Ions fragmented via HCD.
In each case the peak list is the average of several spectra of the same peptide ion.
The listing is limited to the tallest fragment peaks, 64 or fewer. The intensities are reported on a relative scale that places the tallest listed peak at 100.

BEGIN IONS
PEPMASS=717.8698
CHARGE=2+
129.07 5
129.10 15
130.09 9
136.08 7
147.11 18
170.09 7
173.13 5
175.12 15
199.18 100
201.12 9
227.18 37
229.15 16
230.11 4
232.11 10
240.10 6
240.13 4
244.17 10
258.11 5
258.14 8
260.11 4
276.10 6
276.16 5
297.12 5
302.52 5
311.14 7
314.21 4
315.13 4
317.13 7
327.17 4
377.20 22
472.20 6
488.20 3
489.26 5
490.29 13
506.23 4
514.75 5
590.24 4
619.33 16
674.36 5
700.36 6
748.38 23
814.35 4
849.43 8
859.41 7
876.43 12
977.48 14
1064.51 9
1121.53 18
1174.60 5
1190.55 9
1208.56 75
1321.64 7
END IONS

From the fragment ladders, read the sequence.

Precursor (2+) at m/z 717.8698: neutral mass 1433.725 Da.

Starting from water plus a proton (19.018), the y series reads from the C-terminus:
y1 147.11: +128.09 = K
y2 276.16: +129.05 = E
y3 377.20: +101.04 = T
y4 490.29: +113.09 = L/I
y5 619.33: +129.04 = E
y6 748.38: +129.05 = E
y7 876.43: +128.05 = Q
y8 977.48: +101.05 = T
y9 1064.51: +87.03 = S
y10 1121.53: +57.02 = G
y11 1208.56: +87.03 = S
y12 1321.64: +113.08 = L/I
From the end of the y ladder to the whole peptide (MH+): 113.09 = L/I

The b ions, taken from the N-terminus, build up from a proton (1.007):
b2 227.18: +226.17 = a gap consistent with L/I + L/I
b3 314.21: +87.03 = S

The matched sequence, ILSGSTQEEITEK, has a theoretical mass of 1433.725 Da. The steps do not tell L from I, so the letters chosen there are not shown by the ladders.

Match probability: 99%
Annotated peaks:
129.10: y1-H2O
130.09: y1-NH3
147.11: y1
173.13: LS-CO internal
199.18: a2
201.12: LS internal
227.18: b2
230.11: TQ internal
240.10: QE-H2O internal
258.11: QE internal
258.14: y2-H2O
276.16: y2
314.21: b3
377.20: y3
488.20: TQEE internal
490.29: y4
619.33: y5
748.38: y6
859.41: y7-NH3
876.43: y7
977.48: y8
1064.51: y9
1121.53: y10
1190.55: y11-H2O
1208.56: y11
1321.64: y12